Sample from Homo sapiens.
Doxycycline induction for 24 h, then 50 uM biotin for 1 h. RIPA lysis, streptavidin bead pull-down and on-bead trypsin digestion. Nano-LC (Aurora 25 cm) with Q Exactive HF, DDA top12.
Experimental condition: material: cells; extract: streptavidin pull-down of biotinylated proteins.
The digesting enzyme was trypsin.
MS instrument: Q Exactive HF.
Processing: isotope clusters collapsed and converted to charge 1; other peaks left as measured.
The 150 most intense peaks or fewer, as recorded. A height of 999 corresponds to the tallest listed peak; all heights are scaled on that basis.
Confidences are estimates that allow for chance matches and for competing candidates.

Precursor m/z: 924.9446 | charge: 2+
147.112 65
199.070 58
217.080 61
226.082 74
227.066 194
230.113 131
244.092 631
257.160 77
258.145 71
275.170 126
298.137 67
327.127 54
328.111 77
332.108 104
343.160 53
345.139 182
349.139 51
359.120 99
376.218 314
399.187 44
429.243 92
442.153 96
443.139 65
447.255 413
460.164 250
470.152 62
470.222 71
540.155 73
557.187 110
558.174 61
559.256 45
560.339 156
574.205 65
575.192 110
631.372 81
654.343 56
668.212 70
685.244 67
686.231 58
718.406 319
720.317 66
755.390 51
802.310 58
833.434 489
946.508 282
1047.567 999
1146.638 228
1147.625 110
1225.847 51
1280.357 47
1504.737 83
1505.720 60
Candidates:
1. DQTDDQVTIDSALATQK - 0.99
Mods: none
Molecular formula: C75H125N21O33
Share of listed intensity explained: 86%
Backbone bonds with an ion: 15 of 16
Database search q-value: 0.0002
Taxon: Homo sapiens
Neutral mass: 1847.875 Da
Residues whose order the peaks leave open: D1-Q2
Peak identities: 147.112 (y1), 199.070 (int(TD-H2O)), 217.080 (int(TD)), 226.082 (b2-H2O), 227.066 (b2-NH3), 230.113 (int(QT)), 244.092 (b2), 257.160 (y2-H2O), 258.145 (y2-NH3), 275.170 (y2), 327.127 (b3-H2O), 328.111 (b3-NH3), 332.108 (int(TDD)), 343.160 (int(DQV)), 345.139 (b3), 359.120 (int(DDQ)), 376.218 (y3), 429.243 (y4-H2O), 442.153 (b4-H2O), 443.139 (b4-NH3), 447.255 (y4), 460.164 (b4), 557.187 (b5-H2O), 560.339 (y5), 575.192 (b5), 631.372 (y6), 685.244 (b6-H2O), 686.231 (b6-NH3), 718.406 (y7), 802.310 (b7), 833.434 (y8), 946.508 (y9), 1047.567 (y10), 1146.638 (y11), 1504.737 (y14)